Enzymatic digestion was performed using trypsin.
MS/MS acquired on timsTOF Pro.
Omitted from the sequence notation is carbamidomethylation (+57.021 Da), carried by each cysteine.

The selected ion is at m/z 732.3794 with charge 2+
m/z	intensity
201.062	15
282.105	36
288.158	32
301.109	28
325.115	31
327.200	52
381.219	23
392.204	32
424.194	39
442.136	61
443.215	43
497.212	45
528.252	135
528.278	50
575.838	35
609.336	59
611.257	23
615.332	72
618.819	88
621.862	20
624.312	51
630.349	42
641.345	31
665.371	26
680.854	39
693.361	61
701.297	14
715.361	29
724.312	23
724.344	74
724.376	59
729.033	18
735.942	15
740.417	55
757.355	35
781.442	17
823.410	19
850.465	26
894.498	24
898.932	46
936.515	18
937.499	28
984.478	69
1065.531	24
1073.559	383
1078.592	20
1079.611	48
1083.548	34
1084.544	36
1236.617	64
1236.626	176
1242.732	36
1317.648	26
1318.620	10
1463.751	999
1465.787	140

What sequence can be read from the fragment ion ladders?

With m/z 732.3794 and charge 2+, the precursor has a neutral mass of 1462.744 Da.

The y-ion series, read from the C-terminus, with a start of 19.018 (water plus a proton):
y(n) 381.219: +362.201 = a stretch of undetermined residues
y(n) 609.336: +228.117 = maybe D + L/I, or E + V; order not shown
y(n) 724.344: +115.008 = D
y(n) 823.410: +99.066 = V
y(n) 1073.559: +250.149 = maybe H + L/I; order not shown
y(n) 1236.626: +163.067 = Y
Taking the last y ion from MH+ leaves 227.13 = maybe A + R, or L/I + N, or Q + V; order not shown

Reading from the N-terminal end, the b series starts at a proton (1.007):
b(n) 528.252: +527.245 = a stretch of undetermined residues
b(n) 641.345: +113.093 = L/I
b(n) 740.417: +99.072 = V
b(n) 984.478: +244.061 = maybe D + E; order not shown
b(n) 1083.548: +99.070 = V
b(n) 1317.648: +234.100 = maybe A + Y, or F + S, or H + P; order not shown
Last b ion to whole peptide (MH+, less water): 128.09 = K

b 528.252 plus y 1073.559 differs from the neutral mass plus two protons by 137.05 = H
b 984.478 plus y 609.336 differs from the neutral mass plus two protons by 129.06 = E

These steps get as far as <gap 227.13>YHLVDEV<gap 234.100>K, leaving the gaps open. Each L may be isoleucine.

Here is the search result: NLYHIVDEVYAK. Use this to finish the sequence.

NL accounts for the 227.13 gap (calc. 227.127).
YA accounts for the 234.100 gap (calc. 234.100).
Calculated mass 1462.746 Da; observed 1462.744 Da.

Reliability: 99%
Fragment matches:
| m/z | ion |
|---|---|
| 1463.751 | parent |
| 1073.559 | y9 |
| 1236.626 | y10 |
| 528.252 | b4 |
| 618.819 | y10 2+ |
| 724.344 | y6 |
| 984.478 | b8 |
| 609.336 | y5 |
| 740.417 | b6 |
| 624.312 | b5-NH3 |
| 528.278 | y9-H2O 2+ |
| 443.215 | int. VDEV |
| 1084.544 | b9 13C |
| 1083.548 | b9 |
| 641.345 | b5 |
| 1317.648 | b11 |
| 1065.531 | b9-H2O |
| 381.219 | y3 |
| 823.410 | y7 |
| 936.515 | y8 |